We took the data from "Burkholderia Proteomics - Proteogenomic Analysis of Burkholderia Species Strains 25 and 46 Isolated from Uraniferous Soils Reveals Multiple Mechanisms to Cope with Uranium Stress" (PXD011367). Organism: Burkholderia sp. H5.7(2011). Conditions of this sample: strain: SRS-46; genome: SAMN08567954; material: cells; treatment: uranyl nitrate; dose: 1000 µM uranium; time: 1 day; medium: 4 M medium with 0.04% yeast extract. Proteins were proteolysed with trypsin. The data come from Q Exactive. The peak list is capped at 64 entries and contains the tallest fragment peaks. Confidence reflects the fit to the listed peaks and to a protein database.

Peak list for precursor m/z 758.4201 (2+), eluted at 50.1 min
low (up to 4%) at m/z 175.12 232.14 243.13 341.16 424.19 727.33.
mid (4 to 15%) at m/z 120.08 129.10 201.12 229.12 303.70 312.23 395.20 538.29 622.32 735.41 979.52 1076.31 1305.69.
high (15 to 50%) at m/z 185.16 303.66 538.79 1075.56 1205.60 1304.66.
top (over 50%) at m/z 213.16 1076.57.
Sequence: VLVEPGWLQVYGR (near certain, 99%)
Modifications: none | Precursor error: +0.7 ppm | Cleavages seen: 8 of 12 | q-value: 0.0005 | Measured neutral mass: 1514.826 Da | Order not shown by the fragments: V1-L2, P5-W7, Q9-V10
Ion assignments: 175.12 y1, 185.16 a2, 201.12 internal-VE-CO, 213.16 b2, 229.12 internal-VE, 232.14 y2, 312.23 b3, 341.16 internal-PGW, 395.20 y3, 538.29 y9 2+, 622.32 y5, 735.41 y6, 1075.56 y9